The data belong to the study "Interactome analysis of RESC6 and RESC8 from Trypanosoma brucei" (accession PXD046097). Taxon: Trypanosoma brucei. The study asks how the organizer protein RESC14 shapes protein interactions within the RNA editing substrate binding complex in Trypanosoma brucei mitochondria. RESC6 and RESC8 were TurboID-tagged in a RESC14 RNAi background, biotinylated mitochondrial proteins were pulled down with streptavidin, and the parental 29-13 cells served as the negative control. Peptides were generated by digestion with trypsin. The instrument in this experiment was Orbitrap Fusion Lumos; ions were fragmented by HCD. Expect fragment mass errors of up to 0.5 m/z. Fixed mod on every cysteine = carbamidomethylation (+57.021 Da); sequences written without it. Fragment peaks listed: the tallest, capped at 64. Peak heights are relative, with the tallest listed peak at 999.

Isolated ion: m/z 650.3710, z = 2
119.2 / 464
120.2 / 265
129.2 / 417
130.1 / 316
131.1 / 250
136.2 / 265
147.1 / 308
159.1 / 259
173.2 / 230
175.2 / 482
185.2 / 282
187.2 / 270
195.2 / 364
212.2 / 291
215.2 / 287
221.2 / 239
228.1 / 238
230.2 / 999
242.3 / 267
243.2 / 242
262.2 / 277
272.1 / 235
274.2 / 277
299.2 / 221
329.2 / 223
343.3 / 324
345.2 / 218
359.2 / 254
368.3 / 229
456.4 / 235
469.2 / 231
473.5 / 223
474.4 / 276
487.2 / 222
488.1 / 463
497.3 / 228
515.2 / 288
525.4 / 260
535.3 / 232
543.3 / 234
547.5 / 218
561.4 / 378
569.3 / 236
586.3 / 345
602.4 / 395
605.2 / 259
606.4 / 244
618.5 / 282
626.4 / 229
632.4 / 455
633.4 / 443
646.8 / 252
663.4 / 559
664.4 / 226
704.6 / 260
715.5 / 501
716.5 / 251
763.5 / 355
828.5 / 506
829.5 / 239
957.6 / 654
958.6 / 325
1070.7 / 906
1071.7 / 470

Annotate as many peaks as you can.
- y1 +R, 175.2
- y2 +V, 274.2
- y4 +AE, 474.4
- y5 +Q, 602.4
- y6 +L, 715.5
- y7 +L, 828.5
- y8 +E, 957.6
- y9 +L, 1070.7
- b2 +TQ, 230.2
- b3 +L, 343.3
- y4-H2O, 456.4
- b2-H2O, 212.2
- y6 M+1, 716.5
- y7 M+1, 829.5
- y8 M+1, 958.6
- y9 M+1, 1071.7

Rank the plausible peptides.
TQLELLQAEVR
Match confidence: 99%

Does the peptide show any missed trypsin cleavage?
Zero.

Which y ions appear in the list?
y1, y2, y4, y5, y6, y7, y8 and y9.

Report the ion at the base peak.
m/z 230.2 is due to b2, that is, the first 2 residues (TQ), charge 1+.

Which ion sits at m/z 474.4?
Peak at m/z 474.4, assigned y4: the last 4 residues (AEVR), charge 1+.